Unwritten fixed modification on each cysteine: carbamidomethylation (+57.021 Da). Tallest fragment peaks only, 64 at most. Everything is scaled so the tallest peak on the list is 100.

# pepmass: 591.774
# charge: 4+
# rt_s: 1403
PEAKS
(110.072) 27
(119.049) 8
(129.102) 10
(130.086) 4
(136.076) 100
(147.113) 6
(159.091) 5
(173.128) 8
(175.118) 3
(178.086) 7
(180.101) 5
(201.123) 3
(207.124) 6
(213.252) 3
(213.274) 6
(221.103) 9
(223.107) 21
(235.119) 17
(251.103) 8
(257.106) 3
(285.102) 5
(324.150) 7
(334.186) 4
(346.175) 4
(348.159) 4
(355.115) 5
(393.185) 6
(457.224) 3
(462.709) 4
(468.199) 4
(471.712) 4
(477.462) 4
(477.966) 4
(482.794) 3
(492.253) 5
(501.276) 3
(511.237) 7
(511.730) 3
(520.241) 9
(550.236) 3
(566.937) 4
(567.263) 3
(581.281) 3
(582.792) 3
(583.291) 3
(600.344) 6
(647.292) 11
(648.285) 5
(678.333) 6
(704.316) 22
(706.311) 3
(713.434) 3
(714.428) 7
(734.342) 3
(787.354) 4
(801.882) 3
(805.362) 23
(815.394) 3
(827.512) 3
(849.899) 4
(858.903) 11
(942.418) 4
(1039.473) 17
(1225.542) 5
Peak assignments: {"y1 +R": 175.12, "y4 +TNC": 550.24, "y5 +P": 647.29, "y5²⁺": 324.15, "y6 +G": 704.32, "y7 +T": 805.36, "y8 +H": 942.42, "y8²⁺": 471.71, "y9 +P": 1039.47, "y9²⁺": 520.24, "y10 +W": 1225.54, "y15²⁺": 858.90, "y19³⁺": 734.34, "b2 +YS": 251.10, "b5 +IM(ox)H": 648.29, "y7-H2O": 787.35, "y8-H2O²⁺": 462.71, "y9-H2O²⁺": 511.24, "y15-H2O²⁺": 849.90, "b3-H2O": 346.18, "b9-H2O²⁺": 511.73, "a2": 223.11, "SI-CO internal": 173.13, "SI internal": 201.12, "HP-CO internal": 207.12, "HP internal": 235.12, "M(ox)H-CO internal": 257.11, "M(ox)H internal": 285.10, "SIM(ox) internal": 348.16, "HPGT internal": 393.19, "PGTHV internal": 492.25, "PGTHVW internal": 678.33, "H immonium": 110.07, "Y immonium": 136.08, "W immonium": 159.09}
Leading candidate: YSIM(ox)HPGTHVWPHTGPTNCR
Estimated confidence: 0.99
Modifications: oxidation on M4
Formula: C103H150N32O29S2
Calculated mass: 2363.0688 Da
Bonds covered: 11 of 19
Protein: Aspartyl/asparaginyl beta-hydroxylase (ASPH, Q12797)
Taxon: Homo sapiens
Precursor neutral mass: 2363.067 Da
Order taken from the database: I3-H5, P6-V10, T17-C19
Probable second peptide in the scan: GCHLLVATPGR/2 at m/z 590.82, with b3 355.12, b4 468.20, y5 501.28, y6 600.34, y7 713.43

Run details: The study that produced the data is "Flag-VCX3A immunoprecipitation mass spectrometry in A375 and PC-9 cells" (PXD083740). Sample source (organism): Homo sapiens. Experimental condition: material: nuclear extract; genotype: doxycycline-inducible 3xFlag-VCX3A; extract: anti-Flag immunoprecipitate. Peptides were generated by digestion with trypsin. Spectra were acquired by HCD fragmentation; the instrument was Q Exactive HF.